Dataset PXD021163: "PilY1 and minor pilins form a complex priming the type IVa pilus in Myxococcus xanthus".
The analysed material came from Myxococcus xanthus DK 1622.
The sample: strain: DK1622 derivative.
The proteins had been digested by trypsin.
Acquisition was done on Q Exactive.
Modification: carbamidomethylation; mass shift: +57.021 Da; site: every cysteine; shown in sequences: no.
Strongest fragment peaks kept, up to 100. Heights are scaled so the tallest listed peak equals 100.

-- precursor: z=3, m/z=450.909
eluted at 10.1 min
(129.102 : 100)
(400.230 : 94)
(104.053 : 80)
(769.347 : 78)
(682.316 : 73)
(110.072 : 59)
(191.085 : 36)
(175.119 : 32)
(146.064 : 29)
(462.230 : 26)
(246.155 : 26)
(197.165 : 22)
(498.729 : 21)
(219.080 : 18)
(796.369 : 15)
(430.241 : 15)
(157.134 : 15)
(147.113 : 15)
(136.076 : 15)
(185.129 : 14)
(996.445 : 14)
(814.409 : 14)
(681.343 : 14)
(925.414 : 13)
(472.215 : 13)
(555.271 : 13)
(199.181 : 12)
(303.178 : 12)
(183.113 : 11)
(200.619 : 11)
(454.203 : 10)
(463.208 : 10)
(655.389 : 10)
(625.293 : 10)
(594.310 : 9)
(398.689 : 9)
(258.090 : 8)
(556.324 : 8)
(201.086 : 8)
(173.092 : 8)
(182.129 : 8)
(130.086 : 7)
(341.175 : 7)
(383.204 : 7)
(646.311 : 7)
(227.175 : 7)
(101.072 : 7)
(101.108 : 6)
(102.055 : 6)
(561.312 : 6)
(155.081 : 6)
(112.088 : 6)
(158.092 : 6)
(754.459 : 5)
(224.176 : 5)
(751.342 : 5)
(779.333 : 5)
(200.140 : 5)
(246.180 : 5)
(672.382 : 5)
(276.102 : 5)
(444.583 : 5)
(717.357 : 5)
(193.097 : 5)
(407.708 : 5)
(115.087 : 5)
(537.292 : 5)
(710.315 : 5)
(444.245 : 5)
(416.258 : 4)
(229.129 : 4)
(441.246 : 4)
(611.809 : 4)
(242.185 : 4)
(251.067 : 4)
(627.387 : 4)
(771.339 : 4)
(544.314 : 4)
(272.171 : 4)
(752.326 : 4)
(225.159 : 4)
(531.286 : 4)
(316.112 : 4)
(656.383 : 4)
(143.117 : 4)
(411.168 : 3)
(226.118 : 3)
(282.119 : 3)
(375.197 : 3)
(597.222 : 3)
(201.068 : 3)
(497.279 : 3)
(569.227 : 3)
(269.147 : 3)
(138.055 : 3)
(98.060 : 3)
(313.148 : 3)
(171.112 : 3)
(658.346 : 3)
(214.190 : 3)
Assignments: 175.12: y1 +R, 246.16: y2 +A, 303.18: y3 +G, 400.23: y4 +P, 200.62: y4^2, 537.29: y5 +H, 269.15: y5^2, 594.31: y6 +G, 681.34: y7 +S, 341.18: y7^2, 796.37: y8 +D, 398.69: y8^2, 925.41: y9 +E, 463.21: y9^2, 996.45: y10 +A, 498.73: y10^2, 555.27: y11^2 +L, 611.81: y12^2 +I, 242.19: b2 +KI, 158.09: y1-17, 229.13: y2-17, 383.20: y4-17, 454.20: y9-18^2, 224.18: b2-18, 225.16: b2-17, 101.11: a1, 214.19: a2, 226.12: internal-PGA, 282.12: internal-SGH, 316.11: internal-AED, 102.06: Imm-E, 110.07: Imm-H, 112.09: Imm-R-17
Best match: KILAEDSGHPGAR - secure, 99%
PTMs: none | Calculated mass: 1349.7052 Da | Cleavages seen: 12 of 12 | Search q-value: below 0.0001 | Protein match: Adventurous gliding motility protein AgmK (agmK, Q1D2V1) | Protein positions: 1047-1059 | Residues whose order the peaks leave open: none